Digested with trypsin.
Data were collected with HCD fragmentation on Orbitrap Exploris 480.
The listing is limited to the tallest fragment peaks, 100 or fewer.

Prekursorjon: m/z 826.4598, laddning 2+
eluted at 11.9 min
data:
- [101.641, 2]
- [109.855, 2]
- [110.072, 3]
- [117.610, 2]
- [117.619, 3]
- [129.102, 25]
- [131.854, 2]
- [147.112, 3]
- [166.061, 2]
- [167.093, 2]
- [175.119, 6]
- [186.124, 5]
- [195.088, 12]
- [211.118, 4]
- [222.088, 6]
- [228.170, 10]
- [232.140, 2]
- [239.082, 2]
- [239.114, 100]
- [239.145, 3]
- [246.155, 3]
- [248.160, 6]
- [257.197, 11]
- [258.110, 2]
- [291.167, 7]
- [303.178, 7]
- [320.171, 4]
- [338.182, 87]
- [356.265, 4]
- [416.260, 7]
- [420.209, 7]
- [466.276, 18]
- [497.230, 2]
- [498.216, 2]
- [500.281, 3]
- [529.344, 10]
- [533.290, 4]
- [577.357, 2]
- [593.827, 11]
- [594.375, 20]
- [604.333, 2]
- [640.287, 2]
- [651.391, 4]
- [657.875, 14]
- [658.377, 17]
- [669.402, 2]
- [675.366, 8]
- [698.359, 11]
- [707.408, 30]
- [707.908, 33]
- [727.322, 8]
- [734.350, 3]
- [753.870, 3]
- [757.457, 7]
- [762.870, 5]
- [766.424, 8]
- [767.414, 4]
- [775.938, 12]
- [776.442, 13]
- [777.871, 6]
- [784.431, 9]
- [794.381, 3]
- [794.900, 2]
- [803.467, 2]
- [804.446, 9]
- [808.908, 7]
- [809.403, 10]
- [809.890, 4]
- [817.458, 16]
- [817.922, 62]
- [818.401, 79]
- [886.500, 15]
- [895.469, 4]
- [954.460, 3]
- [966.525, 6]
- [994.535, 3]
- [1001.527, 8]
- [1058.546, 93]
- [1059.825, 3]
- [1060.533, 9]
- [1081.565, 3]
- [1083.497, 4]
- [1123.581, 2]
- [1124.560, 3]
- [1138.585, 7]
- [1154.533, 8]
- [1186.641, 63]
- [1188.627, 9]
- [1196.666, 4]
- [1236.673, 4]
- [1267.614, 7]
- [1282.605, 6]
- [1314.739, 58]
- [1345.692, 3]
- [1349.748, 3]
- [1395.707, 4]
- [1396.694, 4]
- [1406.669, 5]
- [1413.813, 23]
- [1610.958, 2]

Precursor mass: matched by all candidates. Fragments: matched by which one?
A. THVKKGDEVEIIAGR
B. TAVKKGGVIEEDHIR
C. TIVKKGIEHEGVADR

Choose A, THVKKGDEVEIIAGR. b and y ions with a match: 29 for A, 3 for B and 2 for C.

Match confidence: 0.99
Interpreted peaks: imm. H at 110.072, y1 at 175.119, int(KG) at 186.124, a2 at 211.118, int(VK) at 228.170, y2 at 232.140, b2 at 239.114, int(KK) at 257.197, y3 at 303.178, b3-H2O at 320.171, b3 at 338.182, int(VKK) at 356.265, y4 at 416.260, b4 at 466.276, y5 at 529.344, b5-NH3 at 577.357, y11^2 at 593.827, b5 at 594.375, b6 at 651.391, y12^2 at 657.875, y6 at 658.377, b12^2 at 675.366, y13^2 at 707.408, y13^2+i at 707.908, y7 at 757.457, b7 at 766.424, y14-NH3^2 at 767.414, y14^2 at 775.938, y14^2+i at 776.442, prec-H2O^2 at 817.458, y8 at 886.500, b8 at 895.469, b9 at 994.535, y9 at 1001.527, y10 at 1058.546, b10 at 1123.581, y11 at 1186.641, b11 at 1236.673, y12 at 1314.739, b12 at 1349.748, y13 at 1413.813
Probably mixed in: QEKEGDYKAALESGK [z=2] - y1 at 147.112, b2 at 258.110, y3 at 291.167, y4 at 420.209, y5 at 533.290, y6 at 604.333, y8 at 803.467, y9 at 966.525, y12 at 1267.614, y13 at 1395.707